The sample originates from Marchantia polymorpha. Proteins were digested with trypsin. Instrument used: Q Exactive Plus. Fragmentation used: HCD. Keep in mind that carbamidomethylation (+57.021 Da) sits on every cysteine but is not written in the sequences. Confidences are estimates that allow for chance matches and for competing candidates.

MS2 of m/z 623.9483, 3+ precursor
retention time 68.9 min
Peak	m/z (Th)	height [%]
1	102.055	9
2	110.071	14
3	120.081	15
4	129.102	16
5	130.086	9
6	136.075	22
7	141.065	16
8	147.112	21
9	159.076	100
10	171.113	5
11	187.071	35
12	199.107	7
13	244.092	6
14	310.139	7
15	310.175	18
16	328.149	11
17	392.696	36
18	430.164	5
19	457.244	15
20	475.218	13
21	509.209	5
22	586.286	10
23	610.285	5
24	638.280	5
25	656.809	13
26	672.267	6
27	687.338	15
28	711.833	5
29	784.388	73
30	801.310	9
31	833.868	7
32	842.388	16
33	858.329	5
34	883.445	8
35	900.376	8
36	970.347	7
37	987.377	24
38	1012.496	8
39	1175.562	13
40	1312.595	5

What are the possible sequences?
{"DANEQHYEVPTEFYK": "99%"}

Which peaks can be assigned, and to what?
mz,ion
102.055,E immonium
110.071,H immonium
120.081,F immonium
129.102,y1-18
130.086,y1-17
136.075,Y immonium
147.112,y1
159.076,a2
171.113,int(PT-28)
187.071,b2
199.107,int(PT)
244.092,int(NE)
310.139,int(PTE-18)
310.175,y2
328.149,int(PTE)
392.696,y6^2
430.164,b4
457.244,y3
475.218,int(PTEF)
509.209,int(NEQH)
586.286,y4
638.280,int(PTEFY)
656.809,y10^2
687.338,y5
711.833,y11-18^2
784.388,y6
833.868,y13-17^2
842.388,y13^2
858.329,b7
883.445,y7
970.347,b8-17
987.377,b8
1012.496,y8
1175.562,y9
1312.595,y10

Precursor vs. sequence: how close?
Calculated m/z 623.9478 implies an error of +0.7 ppm.